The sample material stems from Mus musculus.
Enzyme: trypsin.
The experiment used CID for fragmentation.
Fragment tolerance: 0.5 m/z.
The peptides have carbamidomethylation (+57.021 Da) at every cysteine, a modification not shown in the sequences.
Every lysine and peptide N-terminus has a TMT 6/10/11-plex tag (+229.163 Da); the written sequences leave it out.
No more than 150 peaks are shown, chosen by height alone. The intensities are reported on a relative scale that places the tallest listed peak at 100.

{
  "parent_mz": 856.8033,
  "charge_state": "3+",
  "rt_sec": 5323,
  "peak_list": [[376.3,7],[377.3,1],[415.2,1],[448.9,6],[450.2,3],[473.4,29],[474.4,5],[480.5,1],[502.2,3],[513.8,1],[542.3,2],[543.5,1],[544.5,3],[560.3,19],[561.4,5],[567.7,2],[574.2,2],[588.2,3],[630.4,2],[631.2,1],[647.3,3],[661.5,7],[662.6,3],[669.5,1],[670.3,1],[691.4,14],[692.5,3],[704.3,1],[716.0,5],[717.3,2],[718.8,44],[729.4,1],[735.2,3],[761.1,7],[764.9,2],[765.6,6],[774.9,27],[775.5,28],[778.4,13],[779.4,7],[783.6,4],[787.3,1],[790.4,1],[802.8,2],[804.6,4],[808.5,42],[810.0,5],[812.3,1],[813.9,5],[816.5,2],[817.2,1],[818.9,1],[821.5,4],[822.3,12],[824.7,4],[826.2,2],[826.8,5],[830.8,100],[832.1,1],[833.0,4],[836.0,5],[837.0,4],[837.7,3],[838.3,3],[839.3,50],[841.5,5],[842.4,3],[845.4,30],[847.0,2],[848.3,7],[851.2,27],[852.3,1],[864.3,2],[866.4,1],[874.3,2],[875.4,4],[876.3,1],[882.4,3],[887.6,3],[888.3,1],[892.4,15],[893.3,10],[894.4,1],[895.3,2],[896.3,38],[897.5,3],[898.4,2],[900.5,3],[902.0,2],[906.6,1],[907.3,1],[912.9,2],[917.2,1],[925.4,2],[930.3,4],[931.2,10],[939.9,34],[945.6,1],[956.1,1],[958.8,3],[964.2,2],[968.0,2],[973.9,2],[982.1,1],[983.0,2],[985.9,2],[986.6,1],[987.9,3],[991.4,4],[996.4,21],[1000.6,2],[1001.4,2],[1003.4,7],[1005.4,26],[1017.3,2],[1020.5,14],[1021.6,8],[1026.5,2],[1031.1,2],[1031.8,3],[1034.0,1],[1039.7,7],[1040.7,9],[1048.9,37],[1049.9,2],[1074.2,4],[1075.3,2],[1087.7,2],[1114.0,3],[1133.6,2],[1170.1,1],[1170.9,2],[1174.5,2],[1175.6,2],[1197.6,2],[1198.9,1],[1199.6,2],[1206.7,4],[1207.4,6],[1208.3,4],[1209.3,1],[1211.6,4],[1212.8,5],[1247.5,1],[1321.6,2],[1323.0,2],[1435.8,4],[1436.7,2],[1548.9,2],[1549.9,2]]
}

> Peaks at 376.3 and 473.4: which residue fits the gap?
The gap comes to 97.1. The residue that fits is proline (P), residue mass 97.1.

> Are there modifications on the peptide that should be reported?
No, nothing to report.

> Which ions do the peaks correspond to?
376.3 = y1 +K, 473.4 = y2 +P, 560.3 = y3 +S, 691.4 = y4 +M, 778.4 = y5 +S, 892.4 = y6 +N, 1020.5 = y7 +Q, 1435.8 = b8, 718.8 = b8++, 774.9 = b9++ +I, 839.3 = b10++ +Q, 896.3 = b11++ +N, 939.9 = b12++ +S, 1005.4 = b13++ +M, 1048.9 = b14++ +S, 542.3 = y3-H2O, 875.4 = y6-NH3, 1003.4 = y7-NH3, 996.4 = b13-H2O++ or b13-NH3++, 377.3 = y1 isotope, 474.4 = y2 isotope, 561.4 = y3 isotope, 692.5 = y4 isotope, 779.4 = y5 isotope, 876.3 = y6-NH3 isotope, 893.3 = y6 isotope, 1021.6 = y7 isotope, 1436.7 = b8 isotope

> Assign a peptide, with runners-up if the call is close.
1) LKEEESFNIQNSMSPK - 0.99

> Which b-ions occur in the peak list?
b8, b9, b10, b11, b12, b13 and b14.